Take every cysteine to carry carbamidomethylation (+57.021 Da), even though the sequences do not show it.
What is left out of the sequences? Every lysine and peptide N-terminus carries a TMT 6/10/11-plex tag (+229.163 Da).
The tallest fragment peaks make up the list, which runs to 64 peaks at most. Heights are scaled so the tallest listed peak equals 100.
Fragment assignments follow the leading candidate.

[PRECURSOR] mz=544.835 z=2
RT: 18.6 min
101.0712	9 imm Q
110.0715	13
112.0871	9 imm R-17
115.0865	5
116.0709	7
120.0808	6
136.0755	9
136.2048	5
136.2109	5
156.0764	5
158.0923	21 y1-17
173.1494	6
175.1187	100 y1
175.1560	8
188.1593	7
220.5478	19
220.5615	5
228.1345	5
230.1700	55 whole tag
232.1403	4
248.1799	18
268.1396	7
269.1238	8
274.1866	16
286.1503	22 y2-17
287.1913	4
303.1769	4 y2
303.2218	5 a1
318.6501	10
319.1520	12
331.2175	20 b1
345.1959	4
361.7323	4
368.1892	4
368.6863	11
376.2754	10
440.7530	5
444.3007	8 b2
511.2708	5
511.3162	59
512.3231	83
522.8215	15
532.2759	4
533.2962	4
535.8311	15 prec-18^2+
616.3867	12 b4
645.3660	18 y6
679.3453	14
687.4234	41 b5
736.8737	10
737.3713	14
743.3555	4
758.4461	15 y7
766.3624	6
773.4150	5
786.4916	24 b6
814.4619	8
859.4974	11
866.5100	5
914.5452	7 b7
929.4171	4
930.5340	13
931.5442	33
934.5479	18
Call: TITAAVQR, confident
PTMs: only the fixed ones
Chemical formula: C44[13C]4H86N13[15N]O14
Calculated mass: 1087.6552 Da
Intensity explained: 42%
Order taken from the database: T3-A4

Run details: Sample: Oceanidesulfovibrio marinus. Sample details: run type: fraction series; strain: CS1; material: cells. Protease used: trypsin. Mass spectrometer: Q Exactive Plus. Fragmentation method: HCD.